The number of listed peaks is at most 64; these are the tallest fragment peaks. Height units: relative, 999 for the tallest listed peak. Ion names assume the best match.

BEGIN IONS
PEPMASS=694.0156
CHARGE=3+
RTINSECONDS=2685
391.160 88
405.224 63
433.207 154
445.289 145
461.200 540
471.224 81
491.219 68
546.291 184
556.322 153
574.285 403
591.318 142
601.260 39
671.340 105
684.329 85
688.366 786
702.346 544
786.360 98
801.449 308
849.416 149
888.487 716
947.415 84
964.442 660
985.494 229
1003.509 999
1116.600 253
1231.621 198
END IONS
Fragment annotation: 1003.51 -> y_9 | 688.37 -> y_6 | 888.49 -> y_8 | 964.44 -> b_8 | 702.35 -> b_6 | 461.20 -> b_4 | 574.29 -> b_5 | 801.45 -> y_7 | 1116.60 -> y_10 | 985.49 -> y_9-H2O | 1231.62 -> y_11 | 546.29 -> a_5 | 433.21 -> a_4 | 849.42 -> b_7 | 671.34 -> y_6-NH3 | 391.16 -> int. QFD | 684.33 -> b_6-H2O | 947.42 -> b_8-NH3 | 471.22 -> int. LDQN
What it could be: {"PAEYLQFDLDSLDQNLAK": 0.50, "PAEYLQFDIDSLDQNLAK": 0.50}
Precursor neutral mass: 2079.025 Da

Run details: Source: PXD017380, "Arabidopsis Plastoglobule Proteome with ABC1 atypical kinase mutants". Sample from Arabidopsis thaliana. Sample details: strain: Col-0; time: 2.5 weeks growth; medium: soil, 16 hour photoperiod. Digestion protease: trypsin. Analysis was carried out on Q Exactive.